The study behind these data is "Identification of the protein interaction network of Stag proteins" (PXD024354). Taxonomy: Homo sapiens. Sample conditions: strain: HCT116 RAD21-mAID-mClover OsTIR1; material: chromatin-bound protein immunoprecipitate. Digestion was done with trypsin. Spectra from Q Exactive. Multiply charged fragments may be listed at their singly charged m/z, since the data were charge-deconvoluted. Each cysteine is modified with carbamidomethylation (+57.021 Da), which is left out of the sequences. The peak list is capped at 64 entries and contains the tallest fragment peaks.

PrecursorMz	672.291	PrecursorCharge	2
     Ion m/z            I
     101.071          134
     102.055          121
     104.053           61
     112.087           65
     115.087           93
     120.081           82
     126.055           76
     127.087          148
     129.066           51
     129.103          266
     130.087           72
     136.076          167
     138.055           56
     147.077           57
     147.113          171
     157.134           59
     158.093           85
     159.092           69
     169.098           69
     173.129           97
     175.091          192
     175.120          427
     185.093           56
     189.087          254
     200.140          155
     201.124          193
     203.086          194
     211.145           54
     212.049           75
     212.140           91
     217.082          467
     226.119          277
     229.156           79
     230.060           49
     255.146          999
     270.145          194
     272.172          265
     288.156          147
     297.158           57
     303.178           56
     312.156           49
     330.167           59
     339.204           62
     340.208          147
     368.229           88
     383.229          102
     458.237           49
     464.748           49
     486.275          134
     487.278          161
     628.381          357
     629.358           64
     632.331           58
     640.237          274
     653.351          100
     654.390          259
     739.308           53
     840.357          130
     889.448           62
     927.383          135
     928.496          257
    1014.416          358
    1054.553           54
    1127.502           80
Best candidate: SEISSTVPQGGME and a sodium ion in place of a proton (+21.982 Da), position not fixed by the fragments
Chance of being right: 0.90
Close rivals: none
Assigned peaks:
101.071  immonium Q
102.055  immonium E
104.053  immonium M
189.087  a2
217.082  b2
270.145  int ISS-H2O
288.156  int ISS
312.156  b3-H2O
330.167  b3
640.237  y6
739.308  y7
840.357  y8
927.383  y9
1014.416  y10
1127.502  y11